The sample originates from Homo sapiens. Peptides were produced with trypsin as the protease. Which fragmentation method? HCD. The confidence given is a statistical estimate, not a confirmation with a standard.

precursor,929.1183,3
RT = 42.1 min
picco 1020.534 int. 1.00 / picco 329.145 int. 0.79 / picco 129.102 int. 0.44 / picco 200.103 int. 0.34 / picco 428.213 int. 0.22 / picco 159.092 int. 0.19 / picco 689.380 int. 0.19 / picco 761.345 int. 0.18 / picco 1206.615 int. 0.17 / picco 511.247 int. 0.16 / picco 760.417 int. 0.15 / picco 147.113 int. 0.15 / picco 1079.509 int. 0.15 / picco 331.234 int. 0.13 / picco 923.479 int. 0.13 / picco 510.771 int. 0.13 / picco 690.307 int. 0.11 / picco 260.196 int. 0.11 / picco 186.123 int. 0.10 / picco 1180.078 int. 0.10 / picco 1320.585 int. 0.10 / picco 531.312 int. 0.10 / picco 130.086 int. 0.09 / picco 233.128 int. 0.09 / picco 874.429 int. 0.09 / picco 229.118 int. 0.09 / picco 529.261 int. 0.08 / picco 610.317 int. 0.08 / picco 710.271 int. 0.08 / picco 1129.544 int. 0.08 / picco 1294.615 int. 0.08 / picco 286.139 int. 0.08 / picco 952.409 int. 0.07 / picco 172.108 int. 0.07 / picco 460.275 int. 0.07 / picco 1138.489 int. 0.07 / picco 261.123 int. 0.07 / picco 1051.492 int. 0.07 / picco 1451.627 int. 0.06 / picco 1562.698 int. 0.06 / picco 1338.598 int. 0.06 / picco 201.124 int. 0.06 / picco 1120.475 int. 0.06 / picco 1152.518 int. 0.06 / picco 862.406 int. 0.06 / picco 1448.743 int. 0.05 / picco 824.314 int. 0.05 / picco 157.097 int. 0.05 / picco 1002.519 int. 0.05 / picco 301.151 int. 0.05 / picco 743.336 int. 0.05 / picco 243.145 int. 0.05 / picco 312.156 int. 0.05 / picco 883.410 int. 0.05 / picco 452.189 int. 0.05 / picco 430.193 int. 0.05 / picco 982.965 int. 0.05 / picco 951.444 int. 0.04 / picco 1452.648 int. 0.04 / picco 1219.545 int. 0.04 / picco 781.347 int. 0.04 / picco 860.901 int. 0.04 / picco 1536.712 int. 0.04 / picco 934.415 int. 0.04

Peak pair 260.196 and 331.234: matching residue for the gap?
Between the peaks lies a gap of 71.038, matching alanine (A), for which the residue mass is 71.037.

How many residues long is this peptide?
Number of residues: 26.

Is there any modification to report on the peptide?
Yep: carbamylation on the N-terminus.

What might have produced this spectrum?
[+43.0058]-GVEVTVGHEQEEGGKWPYAGTAEAIK (near certain)

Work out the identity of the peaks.
129.10 (y1-H2O), 130.09 (y1-NH3), 147.11 (y1), 157.10 (internal VG), 159.09 (W immonium), 172.11 (a2), 186.12 (internal GK), 200.10 (b2), 201.12 (internal VT), 229.12 (internal VE), 233.13 (internal PY-CO), 243.15 (internal GGK), 260.20 (y2), 261.12 (internal PY), 301.15 (a3), 329.15 (b3), 331.23 (y3), 428.21 (b4), 452.19 (internal GHEQ), 460.28 (y4), 510.77 (y10^2), 511.25 (b5-H2O), 529.26 (b5), 531.31 (y5), 610.32 (b6-H2O), 689.38 (y7), 760.42 (y8), 883.41 (b16^2), 923.48 (y9), 951.44 (b9), 1002.52 (y10-H2O), 1020.53 (y10), 1079.51 (b10), 1206.62 (y11), 1219.55 (b23-NH3^2), 1448.74 (y14), 1451.63 (b14), 1562.70 (b15-NH3)

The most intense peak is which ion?
m/z: 1020.534 | Ion: y10 | Description: the last 10 residues (PYAGTAEAIK), charge 1+

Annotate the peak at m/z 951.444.
m/z: 951.444 | Ion: b9 | Description: the first 9 residues (GVEVTVGHE), charge 1+

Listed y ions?
y1, y2, y3, y4, y5, y7, y8, y9, y10, y11 and y14.